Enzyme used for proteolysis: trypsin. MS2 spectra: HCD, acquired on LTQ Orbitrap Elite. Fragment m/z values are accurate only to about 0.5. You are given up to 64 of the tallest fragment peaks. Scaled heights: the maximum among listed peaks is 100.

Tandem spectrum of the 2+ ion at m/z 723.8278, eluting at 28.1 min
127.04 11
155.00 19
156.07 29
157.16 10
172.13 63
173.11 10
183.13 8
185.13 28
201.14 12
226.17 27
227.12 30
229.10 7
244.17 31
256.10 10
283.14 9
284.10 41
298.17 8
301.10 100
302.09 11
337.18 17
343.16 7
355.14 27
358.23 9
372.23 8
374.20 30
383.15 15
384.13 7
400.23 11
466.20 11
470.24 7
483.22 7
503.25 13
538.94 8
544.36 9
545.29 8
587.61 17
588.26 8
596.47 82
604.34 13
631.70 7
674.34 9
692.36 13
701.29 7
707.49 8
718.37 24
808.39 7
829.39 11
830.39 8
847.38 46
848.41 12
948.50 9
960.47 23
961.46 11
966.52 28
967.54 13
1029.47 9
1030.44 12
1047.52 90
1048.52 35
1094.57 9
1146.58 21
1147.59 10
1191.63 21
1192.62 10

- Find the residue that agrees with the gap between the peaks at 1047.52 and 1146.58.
  It works out to 99.06, which fits valine (V) (residue mass 99.07).

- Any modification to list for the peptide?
  None.

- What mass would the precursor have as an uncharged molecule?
  By the relation M = (m/z − 1.00728) × 2, M is 1445.641 Da.

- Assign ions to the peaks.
  156.07 = y1, 227.12 = y2, 374.20 = y3, 503.25 = y4, 604.34 = y5, 718.37 = y6, 847.38 = y7, 960.47 = y8, 1047.52 = y9, 1146.58 = y10, 172.13 = b2, 301.10 = b3, 400.23 = b4, 829.39 = y7-H2O, 1029.47 = y9-H2O, 1030.44 = y9-NH3, 155.00 = b2-NH3, 283.14 = b3-H2O, 284.10 = b3-NH3, 383.15 = b4-NH3, 470.24 = b5-NH3, 372.23 = a4, 848.41 = y7 iso1, 961.46 = y8 iso1, 1048.52 = y9 iso1, 1147.59 = y10 iso1

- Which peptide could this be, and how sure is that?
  {"GNEVSIENTEFAH": "confident, 99%"}

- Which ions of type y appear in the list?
  y1, y2, y3, y4, y5, y6, y7, y8, y9 and y10.